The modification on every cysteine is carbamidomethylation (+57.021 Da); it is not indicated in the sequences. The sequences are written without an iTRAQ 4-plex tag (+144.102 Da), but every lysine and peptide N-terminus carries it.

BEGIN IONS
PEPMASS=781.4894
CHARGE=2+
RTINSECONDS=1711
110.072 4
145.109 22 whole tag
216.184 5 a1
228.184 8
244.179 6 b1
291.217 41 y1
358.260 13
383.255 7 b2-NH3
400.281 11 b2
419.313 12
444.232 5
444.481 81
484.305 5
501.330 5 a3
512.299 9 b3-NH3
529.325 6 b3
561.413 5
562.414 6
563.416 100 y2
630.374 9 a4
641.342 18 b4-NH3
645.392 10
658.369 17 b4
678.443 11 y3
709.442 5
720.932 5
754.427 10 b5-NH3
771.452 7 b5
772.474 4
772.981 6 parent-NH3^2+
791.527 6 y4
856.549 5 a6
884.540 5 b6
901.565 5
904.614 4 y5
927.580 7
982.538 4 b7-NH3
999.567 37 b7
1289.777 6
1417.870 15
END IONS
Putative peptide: VREELIDKK 0.99
Modifications: only the fixed ones; Precursor mass error: +5.0 ppm; Matched intensity: 64%; Source protein: Isoleucine--tRNA ligase, cytoplasmic (IARS1, P41252); Species: Homo sapiens; Measured neutral mass: 1560.964 Da; Residues whose order the peaks leave open: none

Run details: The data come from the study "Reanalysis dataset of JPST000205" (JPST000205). Biological source: Homo sapiens. Sample details: strain: HCT116; material: cells; health: colorectal cancer; itraq mix: metastatic clone (116, 117) vs non-metastatic parent clone (114, 115). The protease used was trypsin. Spectra were acquired on LTQ Orbitrap Velos.